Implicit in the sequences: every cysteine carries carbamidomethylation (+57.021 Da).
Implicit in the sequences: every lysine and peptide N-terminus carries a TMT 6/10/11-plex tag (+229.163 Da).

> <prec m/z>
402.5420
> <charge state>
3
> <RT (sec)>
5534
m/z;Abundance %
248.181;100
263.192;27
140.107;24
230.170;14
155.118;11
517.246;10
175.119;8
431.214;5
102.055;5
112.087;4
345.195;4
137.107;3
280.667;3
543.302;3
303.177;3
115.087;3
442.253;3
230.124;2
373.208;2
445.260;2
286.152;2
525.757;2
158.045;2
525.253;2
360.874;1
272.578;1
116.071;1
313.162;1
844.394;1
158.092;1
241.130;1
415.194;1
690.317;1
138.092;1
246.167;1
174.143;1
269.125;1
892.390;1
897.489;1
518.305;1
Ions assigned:
| m/z | ion |
|---|---|
| 175.12 | y1 +R |
| 303.18 | y2 +Q |
| 280.67 | y4^2 +TR |
| 431.21 | y7^2 +GDE |
| 345.20 | b1 +D |
| 517.25 | b3 +GD |
| 158.09 | y1-NH3 |
| 286.15 | y2-NH3 |
| 442.25 | y3-NH3 |
| 543.30 | y4-NH3 |
| 844.39 | y7-NH3 |
| 102.06 | imm. E |
| 112.09 | imm. R-NH3 |
| 230.17 | cleaved tag |
Assignment: DGDETRQR
Chance of being right: 0.99
Mods: only the fixed ones
Explained intensity: 25%
Backbone bonds with an ion: 5 of 7
Protein: Putative RNA-binding protein Luc7-like 1 (Luc7l, Q9CYI4)
Species: Mus musculus

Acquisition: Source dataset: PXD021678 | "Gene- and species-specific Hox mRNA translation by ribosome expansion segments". The material is from Mus musculus. Recorded for this sample: strain: C3H/10T1/2; material: cell lysate; extract: 4xS1m aptamer RNA pulldown, RNase A eluate. The peptides result from digestion with trypsin. Fragmentation: HCD; instrument: LTQ Orbitrap Elite.